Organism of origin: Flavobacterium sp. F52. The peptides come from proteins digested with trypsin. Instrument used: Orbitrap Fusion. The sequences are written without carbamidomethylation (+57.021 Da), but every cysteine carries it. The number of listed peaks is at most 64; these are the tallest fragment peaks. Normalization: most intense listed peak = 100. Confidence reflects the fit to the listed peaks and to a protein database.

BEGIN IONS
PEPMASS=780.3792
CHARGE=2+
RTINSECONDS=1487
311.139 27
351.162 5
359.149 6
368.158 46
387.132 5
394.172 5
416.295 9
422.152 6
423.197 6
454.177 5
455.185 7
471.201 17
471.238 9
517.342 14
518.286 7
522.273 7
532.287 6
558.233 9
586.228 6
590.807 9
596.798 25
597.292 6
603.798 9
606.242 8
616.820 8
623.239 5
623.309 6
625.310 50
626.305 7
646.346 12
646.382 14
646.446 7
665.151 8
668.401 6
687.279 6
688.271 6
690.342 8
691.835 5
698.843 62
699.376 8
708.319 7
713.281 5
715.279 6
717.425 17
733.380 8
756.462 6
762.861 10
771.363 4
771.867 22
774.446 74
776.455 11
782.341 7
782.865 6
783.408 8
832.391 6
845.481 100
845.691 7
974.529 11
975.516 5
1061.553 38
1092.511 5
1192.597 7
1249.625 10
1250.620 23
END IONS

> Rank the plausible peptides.
#1 YFGMSEAGAETIRK | 0.99

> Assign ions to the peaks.
  311.139 b2
  368.158 b3
  416.295 y3
  517.342 y4
  522.273 y10-H2O^2+
  558.233 a5
  586.228 b5
  596.798 y11^2+
  625.310 y12^2+
  646.382 y5
  687.279 a6
  690.342 y13-NH3^2+
  698.843 y13^2+
  715.279 b6
  717.425 y6
  771.363 prec-H2O^2+
  771.867 prec-NH3^2+
  774.446 y7
  845.481 y8
  974.529 y9
  1061.553 y10
  1192.597 y11
  1249.625 y12

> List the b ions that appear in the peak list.
b2, b3, b5 and b6.